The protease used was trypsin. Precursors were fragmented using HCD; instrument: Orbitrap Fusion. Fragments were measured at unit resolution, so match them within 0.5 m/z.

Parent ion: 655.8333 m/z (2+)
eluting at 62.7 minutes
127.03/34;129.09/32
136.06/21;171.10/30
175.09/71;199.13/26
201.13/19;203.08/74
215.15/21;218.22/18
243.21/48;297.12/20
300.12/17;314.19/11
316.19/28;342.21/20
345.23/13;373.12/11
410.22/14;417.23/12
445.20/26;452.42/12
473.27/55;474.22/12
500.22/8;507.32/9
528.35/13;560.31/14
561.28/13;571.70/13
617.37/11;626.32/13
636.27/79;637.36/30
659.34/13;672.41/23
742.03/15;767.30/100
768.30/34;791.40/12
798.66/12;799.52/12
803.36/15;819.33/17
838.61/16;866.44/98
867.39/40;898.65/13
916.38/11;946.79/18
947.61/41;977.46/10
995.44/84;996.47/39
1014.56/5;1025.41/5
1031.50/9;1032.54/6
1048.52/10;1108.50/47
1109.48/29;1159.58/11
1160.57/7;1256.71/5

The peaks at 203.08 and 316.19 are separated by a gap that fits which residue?
Observed 113.11, residue mass 113.08, matched to leucine or isoleucine (L/I).

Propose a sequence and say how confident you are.
AMLEVMYGAGLR [secure, 99%]

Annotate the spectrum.
- Imm-Y, 136.06
- y1 or a2, 175.09
- b2, 203.08
- b3, 316.19
- y3, 345.23
- a4, 417.23
- b4, 445.20
- y5, 473.27
- y5 isotope, 474.22
- y6, 636.27
- y6 isotope, 637.36
- y7, 767.30
- y7 isotope, 768.30
- y8, 866.44
- y8 isotope, 867.39
- y9-H2O, 977.46
- y9, 995.44
- y9 isotope, 996.47
- y10, 1108.50
- y10 isotope, 1109.48

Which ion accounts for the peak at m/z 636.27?
Identity of m/z 636.27: y6 - the last 6 residues (YGAGLR), charge 1+.

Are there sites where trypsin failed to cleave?
None present.

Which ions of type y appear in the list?
y3, y5, y6, y7, y8, y9 and y10.

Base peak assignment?
That peak, m/z 767.30, is y7: the last 7 residues (MYGAGLR), charge 1+.